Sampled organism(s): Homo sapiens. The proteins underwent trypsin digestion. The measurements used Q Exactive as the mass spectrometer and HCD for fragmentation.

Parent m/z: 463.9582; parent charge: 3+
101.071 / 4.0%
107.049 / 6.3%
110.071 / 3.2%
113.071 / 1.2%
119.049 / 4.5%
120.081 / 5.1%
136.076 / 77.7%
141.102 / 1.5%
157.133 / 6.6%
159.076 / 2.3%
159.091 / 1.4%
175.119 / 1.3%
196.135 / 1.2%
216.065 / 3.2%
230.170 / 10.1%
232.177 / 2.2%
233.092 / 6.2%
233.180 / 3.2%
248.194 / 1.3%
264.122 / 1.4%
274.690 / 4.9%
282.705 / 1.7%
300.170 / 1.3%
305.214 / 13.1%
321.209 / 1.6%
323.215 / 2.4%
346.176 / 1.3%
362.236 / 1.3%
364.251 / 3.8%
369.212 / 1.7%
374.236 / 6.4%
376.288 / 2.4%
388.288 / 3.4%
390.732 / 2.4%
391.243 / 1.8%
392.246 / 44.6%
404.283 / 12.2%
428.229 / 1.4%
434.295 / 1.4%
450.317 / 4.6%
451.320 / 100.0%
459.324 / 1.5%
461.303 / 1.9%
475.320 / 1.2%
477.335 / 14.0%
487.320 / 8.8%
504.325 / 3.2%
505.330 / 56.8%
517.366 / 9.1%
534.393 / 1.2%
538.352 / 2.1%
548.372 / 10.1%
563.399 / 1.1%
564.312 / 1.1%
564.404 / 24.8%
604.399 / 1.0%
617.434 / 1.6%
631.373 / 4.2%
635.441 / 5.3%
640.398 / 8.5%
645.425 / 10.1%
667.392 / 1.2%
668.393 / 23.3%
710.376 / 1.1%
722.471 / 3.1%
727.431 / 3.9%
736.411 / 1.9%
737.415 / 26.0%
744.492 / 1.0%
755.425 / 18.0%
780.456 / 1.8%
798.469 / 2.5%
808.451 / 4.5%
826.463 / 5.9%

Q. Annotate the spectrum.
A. {"y(1) +K(tmtpro)": 451.320, "y(2) +I": 564.404, "y(2)^2": 282.705, "y(3) +A": 635.441, "y(4) +S": 722.471, "b(1) +(tmtpro)-S": 392.246, "b(2) +L": 505.330, "b(3) +Y": 668.393, "b(4) +S": 755.425, "b(5) +A": 826.463, "y(1)-NH3": 434.295, "y(3)-H2O": 617.434, "b(2)-H2O": 487.320, "b(4)-H2O": 737.415, "b(5)-H2O": 808.451, "a(1)": 364.251, "a(2)": 477.335, "a(3)": 640.398, "a(4)": 727.431, "a(5)": 798.469, "internal SA": 159.076, "imm(Y)": 136.076, "cleaved tag": 305.214}

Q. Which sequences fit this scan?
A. (tmtpro)-SLYSAIK(tmtpro), very high

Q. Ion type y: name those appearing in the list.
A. y1, y2, y3 and y4.

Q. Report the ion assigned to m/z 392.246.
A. That's b(1) at m/z 392.246, in other words the first residue (S), charge 1+.

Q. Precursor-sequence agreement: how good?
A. +0.2 ppm, based on a calculated m/z of 463.9581.

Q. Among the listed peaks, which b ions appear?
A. b1, b2, b3, b4 and b5.